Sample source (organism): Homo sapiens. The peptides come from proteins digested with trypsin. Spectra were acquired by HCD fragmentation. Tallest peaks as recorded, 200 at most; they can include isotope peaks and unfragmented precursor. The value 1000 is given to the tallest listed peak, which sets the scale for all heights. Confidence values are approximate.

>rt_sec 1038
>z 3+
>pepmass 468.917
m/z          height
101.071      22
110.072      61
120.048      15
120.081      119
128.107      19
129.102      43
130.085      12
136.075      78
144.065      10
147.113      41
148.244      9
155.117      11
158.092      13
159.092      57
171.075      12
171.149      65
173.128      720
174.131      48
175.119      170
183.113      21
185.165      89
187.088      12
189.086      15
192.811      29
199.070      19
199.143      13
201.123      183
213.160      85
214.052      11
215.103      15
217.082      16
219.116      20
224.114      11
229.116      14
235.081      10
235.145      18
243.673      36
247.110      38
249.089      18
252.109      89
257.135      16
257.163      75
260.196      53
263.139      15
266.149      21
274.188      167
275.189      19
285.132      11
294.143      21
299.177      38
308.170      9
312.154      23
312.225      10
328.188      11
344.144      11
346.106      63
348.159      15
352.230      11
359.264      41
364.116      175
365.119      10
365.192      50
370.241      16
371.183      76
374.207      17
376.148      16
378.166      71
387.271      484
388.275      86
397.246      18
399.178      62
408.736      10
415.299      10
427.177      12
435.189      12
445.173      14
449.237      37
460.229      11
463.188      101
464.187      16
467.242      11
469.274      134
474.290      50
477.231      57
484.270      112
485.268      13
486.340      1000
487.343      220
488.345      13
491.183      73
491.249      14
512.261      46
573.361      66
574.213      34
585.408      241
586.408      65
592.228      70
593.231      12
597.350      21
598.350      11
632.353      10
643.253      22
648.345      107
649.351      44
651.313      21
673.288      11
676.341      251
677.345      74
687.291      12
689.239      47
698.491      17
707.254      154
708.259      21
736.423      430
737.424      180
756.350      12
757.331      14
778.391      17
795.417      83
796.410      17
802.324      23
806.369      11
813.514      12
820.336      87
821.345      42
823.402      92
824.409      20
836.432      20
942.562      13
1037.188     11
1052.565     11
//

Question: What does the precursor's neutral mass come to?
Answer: Neutral mass: 1403.729 Da; formula: (m/z − 1.00728) × 3.

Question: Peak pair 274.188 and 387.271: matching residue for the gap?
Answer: The gap comes to 113.083. The residue that fits is leucine or isoleucine (L/I), residue mass 113.084.

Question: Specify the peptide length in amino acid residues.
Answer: Length: 12 residues.

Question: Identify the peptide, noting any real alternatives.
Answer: DTM(ox)VEDLVVLVR [0.99]

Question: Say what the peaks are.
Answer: {"175.119": "y1", "274.188": "y2", "387.271": "y3", "486.340": "y4", "243.673": "y4++", "585.408": "y5", "698.491": "y6", "813.514": "y7", "942.562": "y8", "217.082": "b2", "364.116": "b3", "463.188": "b4", "592.228": "b5", "707.254": "b6", "820.336": "b7", "158.092": "y1-NH3", "257.163": "y2-NH3", "370.241": "y3-NH3", "199.070": "b2-H2O", "346.106": "b3-H2O", "445.173": "b4-H2O", "574.213": "b5-H2O", "643.253": "b6-CH4SO", "689.239": "b6-H2O", "802.324": "b7-H2O", "189.086": "a2", "435.189": "a4", "171.149": "int(VV-CO)", "185.165": "int(LV-CO)", "199.143": "int(VV)", "201.123": "int(VE-CO)", "213.160": "int(LV)", "219.116": "int(M(ox)V-CO)", "229.116": "int(VE)", "247.110": "int(M(ox)V)", "249.089": "int(TM(ox))", "328.188": "int(DLV)", "344.144": "int(VED)", "348.159": "int(TM(ox)V)", "491.183": "int(M(ox)VED)", "275.189": "y2 isotope", "365.119": "b3 isotope", "388.275": "y3 isotope", "487.343": "y4 isotope", "488.345": "y4 2nd isotope", "586.408": "y5 isotope", "593.231": "b5 isotope", "708.259": "b6 isotope", "821.345": "b7 isotope"}